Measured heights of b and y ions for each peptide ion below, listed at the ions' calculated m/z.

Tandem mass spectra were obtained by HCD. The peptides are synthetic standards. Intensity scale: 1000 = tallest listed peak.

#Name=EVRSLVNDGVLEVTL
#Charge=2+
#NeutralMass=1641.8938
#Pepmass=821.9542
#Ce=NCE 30
mass	Abundance	assignment
132.102	60	y_1
229.118	60	b_2
233.150	590	y_2
332.218	80	y_3
385.219	50	b_3
457.241	20	b_8^2
461.261	30	y_4
472.251	20	b_4
485.751	300	b_9^2
535.285	450	b_10^2
574.345	30	y_5
585.336	70	b_5
591.828	240	b_11^2
656.349	210	b_12^2
684.404	180	b_6
705.883	30	b_13^2
756.407	140	b_14^2
798.447	80	b_7
913.474	190	b_8
970.495	380	b_9
1069.564	1000	b_10
1182.648	380	b_11
1311.690	570	b_12
1410.759	230	b_13
END

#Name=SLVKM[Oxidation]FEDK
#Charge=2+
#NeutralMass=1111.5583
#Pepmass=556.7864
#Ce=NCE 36
mass	Abundance	assignment
147.113	320	y_1
201.123	1000	b_2
262.140	580	y_2
300.192	110	b_3
391.182	110	y_3
407.194	160	y_6^2
428.287	40	b_4
456.728	220	y_7^2
513.270	50	y_8^2
538.251	280	y_4
575.322	50	b_5
685.286	370	y_5
722.391	30	b_6
813.381	410	y_6
851.433	20	b_7
912.450	320	y_7
966.460	30	b_8
END

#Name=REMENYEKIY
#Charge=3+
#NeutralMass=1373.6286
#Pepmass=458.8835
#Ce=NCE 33
mass	Abundance	assignment
182.081	860	y_1
286.151	700	b_2
295.165	100	y_2
417.191	1000	b_3
423.260	270	y_3
546.234	990	b_4
552.303	270	y_4
597.285	80	b_9^2
660.277	860	b_5
715.366	60	y_5
823.340	80	b_6
952.383	210	b_7
END

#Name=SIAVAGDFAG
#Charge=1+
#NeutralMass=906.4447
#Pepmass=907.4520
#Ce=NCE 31
mass	Abundance	assignment
201.123	280	b_2
272.160	1000	b_3
294.145	50	y_3
371.229	470	b_4
442.266	140	b_5
537.230	130	y_6
614.314	170	b_7
707.336	40	y_8
761.383	50	b_8
END